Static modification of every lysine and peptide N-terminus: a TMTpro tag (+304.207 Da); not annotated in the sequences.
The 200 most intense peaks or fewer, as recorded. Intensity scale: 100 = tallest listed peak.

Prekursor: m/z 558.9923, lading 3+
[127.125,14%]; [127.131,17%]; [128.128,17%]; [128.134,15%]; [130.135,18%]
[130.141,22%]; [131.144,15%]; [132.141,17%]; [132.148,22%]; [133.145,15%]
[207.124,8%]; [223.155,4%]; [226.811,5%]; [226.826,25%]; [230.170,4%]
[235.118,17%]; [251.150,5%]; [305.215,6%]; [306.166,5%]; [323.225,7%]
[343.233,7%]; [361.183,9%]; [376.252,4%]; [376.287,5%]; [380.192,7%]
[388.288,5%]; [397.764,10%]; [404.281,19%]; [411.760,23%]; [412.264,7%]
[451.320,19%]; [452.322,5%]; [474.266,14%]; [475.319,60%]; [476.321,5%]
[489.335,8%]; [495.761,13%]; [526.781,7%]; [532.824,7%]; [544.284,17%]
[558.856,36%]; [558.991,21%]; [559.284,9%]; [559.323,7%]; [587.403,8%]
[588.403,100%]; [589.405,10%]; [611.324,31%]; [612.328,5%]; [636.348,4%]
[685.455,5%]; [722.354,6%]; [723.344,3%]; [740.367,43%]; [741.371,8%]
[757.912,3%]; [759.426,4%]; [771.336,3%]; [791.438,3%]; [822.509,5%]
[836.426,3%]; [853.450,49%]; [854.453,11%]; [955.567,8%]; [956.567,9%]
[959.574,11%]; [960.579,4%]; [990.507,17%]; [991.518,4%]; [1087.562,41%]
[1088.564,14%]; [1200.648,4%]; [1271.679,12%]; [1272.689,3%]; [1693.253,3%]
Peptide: VALPHLEHLGER
P(correct): 0.99
Calculated mass: 1673.9538 Da
Bonds covered: 9 of 11
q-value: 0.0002
Protein: Probable acyl-CoA dehydrogenase (Bd2924, Q6MJ59)
Protein positions: 36-47
Observed mass: 1673.955 Da
Labelled peaks: tag reporter 127.13, tag reporter 127.13, tag reporter 128.13, tag reporter 128.13, tag reporter 130.14, tag reporter 130.14, tag reporter 131.14, tag reporter 132.14, tag reporter 132.15, tag reporter 133.15, internal-PH-CO 207.12, internal-HL-CO 223.16, internal-PH 235.12, internal-HL 251.15, whole tag 305.22, y5++ 306.17, y3 361.18, a1 376.29, internal-HLE 380.19, b1 404.28, b5++ 411.76, b5++ iso1 412.26, y4 474.27, b2 475.32, b2 iso1 476.32, y8++ 495.76, b7++ 532.82, y9++ 544.28, parent+++ 558.99, parent+++ iso1 559.32, b3 588.40, b3 iso1 589.41, y5 611.32, y5 iso1 612.33, y11++ 636.35, b4 685.46, y6-H2O 722.35, y6-NH3 723.34, y6 740.37, y6 iso1 741.37, b5 822.51, y7-NH3 836.43, y7 853.45, y7 iso1 854.45, y8 990.51, y8 iso1 991.52, y9 1087.56, y9 iso1 1088.56, y10 1200.65, y11 1271.68, y11 iso1 1272.69

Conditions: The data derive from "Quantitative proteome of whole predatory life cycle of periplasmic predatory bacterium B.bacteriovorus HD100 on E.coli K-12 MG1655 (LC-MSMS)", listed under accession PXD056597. The biological material was derived from Bdellovibrio bacteriovorus HD100. The proteins were cleaved with trypsin. Instrument used: Orbitrap Fusion Lumos.